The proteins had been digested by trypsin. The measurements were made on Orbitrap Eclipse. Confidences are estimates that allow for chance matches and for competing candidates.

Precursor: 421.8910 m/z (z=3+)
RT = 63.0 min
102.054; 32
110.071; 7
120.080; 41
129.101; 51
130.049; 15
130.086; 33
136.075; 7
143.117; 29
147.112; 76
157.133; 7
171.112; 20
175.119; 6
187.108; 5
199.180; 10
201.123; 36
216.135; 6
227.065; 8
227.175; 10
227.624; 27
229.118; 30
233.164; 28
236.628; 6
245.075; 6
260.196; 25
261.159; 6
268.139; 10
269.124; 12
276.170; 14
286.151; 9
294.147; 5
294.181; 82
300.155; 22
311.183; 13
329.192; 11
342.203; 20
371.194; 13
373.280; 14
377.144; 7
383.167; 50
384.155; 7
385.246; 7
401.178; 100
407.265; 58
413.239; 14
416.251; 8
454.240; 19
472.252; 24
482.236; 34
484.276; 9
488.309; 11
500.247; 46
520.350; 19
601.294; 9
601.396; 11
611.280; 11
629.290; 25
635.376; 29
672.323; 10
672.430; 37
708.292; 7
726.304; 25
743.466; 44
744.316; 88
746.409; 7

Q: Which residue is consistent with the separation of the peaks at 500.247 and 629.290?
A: With a residue mass of 129.043, glutamate (E) matches the gap of 129.043.

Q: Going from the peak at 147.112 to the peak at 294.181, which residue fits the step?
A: With a residue mass of 147.068, phenylalanine (F) matches the gap of 147.069.

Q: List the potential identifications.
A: {"ERDVEDILFK": "near certain"}

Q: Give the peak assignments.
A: 102.05 a1, 120.08 F immonium, 129.10 y1-18, 130.09 y1-17, 147.11 y1, 199.18 internal-IL-28, 201.12 internal-VE-28, 227.07 internal-ED-18, 227.18 internal-IL, 229.12 internal-VE, 233.16 internal-LF-28, 245.08 internal-ED, 261.16 internal-LF, 268.14 b2-18, 269.12 b2-17, 276.17 y2-18, 286.15 b2, 294.18 y2, 342.20 internal-DIL, 383.17 b3-18, 384.16 b3-17, 401.18 b3, 407.27 y3, 472.25 a4, 482.24 b4-18, 500.25 b4, 520.35 y4, 601.29 a5, 611.28 b5-18, 629.29 b5, 635.38 y5, 726.30 b6-18, 744.32 b6, 746.41 y6-18
Looks chimeric with: VAAIDLLK [z=2] - 171.11 b2, 260.20 y2, 373.28 y3, 488.31 y4, 601.40 y5, 672.43 y6, 743.47 y7